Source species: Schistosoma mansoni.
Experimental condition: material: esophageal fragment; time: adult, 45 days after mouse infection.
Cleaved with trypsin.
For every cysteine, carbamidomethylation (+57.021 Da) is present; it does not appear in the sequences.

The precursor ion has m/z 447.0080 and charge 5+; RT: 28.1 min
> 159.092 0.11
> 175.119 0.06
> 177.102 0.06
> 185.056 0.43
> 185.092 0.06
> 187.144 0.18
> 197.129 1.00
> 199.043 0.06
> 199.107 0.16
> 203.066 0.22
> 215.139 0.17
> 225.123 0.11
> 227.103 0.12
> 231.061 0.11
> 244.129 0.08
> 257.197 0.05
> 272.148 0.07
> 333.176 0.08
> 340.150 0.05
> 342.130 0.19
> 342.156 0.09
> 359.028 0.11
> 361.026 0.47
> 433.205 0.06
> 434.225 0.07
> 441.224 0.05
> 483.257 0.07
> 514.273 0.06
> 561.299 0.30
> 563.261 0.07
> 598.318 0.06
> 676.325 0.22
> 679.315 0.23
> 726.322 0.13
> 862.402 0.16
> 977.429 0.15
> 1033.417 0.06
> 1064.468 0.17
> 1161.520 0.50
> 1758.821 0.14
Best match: EIDDPEDKKPSDWDEREK (prob. 0.90)
Modified residues: none
Share of listed intensity explained: 37%
Bond coverage: 7 of 17
Taxon: Schistosoma mansoni
Neutral mass: 2230.004 Da
Stretches of unproven order: E1-D4, P5-K9, E15-K18
Fragment matches:
> 159.092 0.11 "immonium W"
> 175.119 0.06 "?"
> 177.102 0.06 "?"
> 185.056 0.43 "?"
> 185.092 0.06 "?"
> 187.144 0.18 "?"
> 197.129 1.00 "?"
> 199.043 0.06 "?"
> 199.107 0.16 "?"
> 203.066 0.22 "?"
> 215.139 0.17 "a2+"
> 225.123 0.11 "b2-H2O+"
> 227.103 0.12 "?"
> 231.061 0.11 "?"
> 244.129 0.08 "?"
> 257.197 0.05 "?"
> 272.148 0.07 "y4-H2O++"
> 333.176 0.08 "?"
> 340.150 0.05 "b3-H2O+"
> 342.130 0.19 "internal DPE"
> 342.156 0.09 "?"
> 359.028 0.11 "?"
> 361.026 0.47 "?"
> 433.205 0.06 "?"
> 434.225 0.07 "?"
> 441.224 0.05 "?"
> 483.257 0.07 "?"
> 514.273 0.06 "?"
> 561.299 0.30 "y4+"
> 563.261 0.07 "?"
> 598.318 0.06 "internal PEDKK"
> 676.325 0.22 "y5+"
> 679.315 0.23 "?"
> 726.322 0.13 "?"
> 862.402 0.16 "y6+"
> 977.429 0.15 "y7+"
> 1033.417 0.06 "?"
> 1064.468 0.17 "y8+"
> 1161.520 0.50 "y9+"
> 1758.821 0.14 "y14+"